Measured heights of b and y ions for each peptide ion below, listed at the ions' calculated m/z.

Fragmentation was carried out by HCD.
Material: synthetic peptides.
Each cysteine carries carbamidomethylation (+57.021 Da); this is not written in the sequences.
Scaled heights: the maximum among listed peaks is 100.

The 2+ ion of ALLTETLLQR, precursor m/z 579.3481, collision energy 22
175.119 ... 10.2 "y1"
185.128 ... 59.4 "b2"
298.213 ... 35.8 "b3"
303.178 ... 17.1 "y2"
380.222 ... 1.2 "y6++"
399.260 ... 17.9 "b4"
416.262 ... 25.3 "y3"
430.745 ... 6.6 "y7++"
487.287 ... 73.0 "y8++"
528.303 ... 9.5 "b5"
529.346 ... 15.8 "y4"
543.830 ... 5.9 "y9++"
629.350 ... 6.7 "b6"
630.393 ... 39.8 "y5"
742.435 ... 7.8 "b7"
759.436 ... 46.3 "y6"
855.519 ... 5.2 "b8"
860.484 ... 100.0 "y7"
973.568 ... 54.2 "y8"
983.577 ... 3.1 "b9"

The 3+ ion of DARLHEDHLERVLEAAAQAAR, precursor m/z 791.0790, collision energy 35
175.119 ... 30.6 "y1"
187.071 ... 2.5 "b2"
246.156 ... 1.7 "y2"
317.193 ... 2.1 "y3"
343.172 ... 10.1 "b3"
419.196 ... 2.1 "b7++"
445.252 ... 1.7 "y4"
456.257 ... 1.2 "b4"
487.726 ... 8.5 "b8++"
516.289 ... 3.8 "y5"
544.268 ... 4.2 "b9++"
578.333 ... 15.4 "y11++"
587.326 ... 5.8 "y6"
593.315 ... 2.7 "b5"
608.789 ... 3.3 "b10++"
642.855 ... 2.6 "y12++"
658.363 ... 16.1 "y7"
686.839 ... 5.6 "b11++"
699.397 ... 3.0 "y13++"
722.358 ... 17.7 "b6"
736.374 ... 2.2 "b12++"
767.926 ... 100.0 "y14++"
787.406 ... 11.7 "y8"
792.916 ... 1.7 "b13++"
825.440 ... 9.5 "y15++"
837.385 ... 38.4 "b7"
857.437 ... 6.4 "b14++"
889.961 ... 6.6 "y16++"
892.956 ... 3.7 "b15++"
900.490 ... 9.7 "y9"
928.474 ... 5.2 "b16++"
958.490 ... 9.8 "y17++"
963.993 ... 6.5 "b17++"
974.444 ... 1.5 "b8"
999.558 ... 7.0 "y10"
1015.032 ... 7.8 "y18++"
1028.022 ... 4.3 "b18++"
1099.059 ... 3.0 "b20++"
1216.571 ... 1.7 "b10"

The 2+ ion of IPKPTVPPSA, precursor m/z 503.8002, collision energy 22
211.144 ... 5.6 "b2"
274.140 ... 14.0 "y3"
339.239 ... 9.8 "b3"
367.234 ... 5.2 "b7++"
371.193 ... 98.7 "y4"
415.760 ... 14.2 "b8++"
447.258 ... 82.7 "y9++"
459.276 ... 22.1 "b9++"
636.408 ... 100.0 "b6"
668.361 ... 13.3 "y7"
733.461 ... 13.2 "b7"
796.456 ... 12.2 "y8"
893.509 ... 27.0 "y9"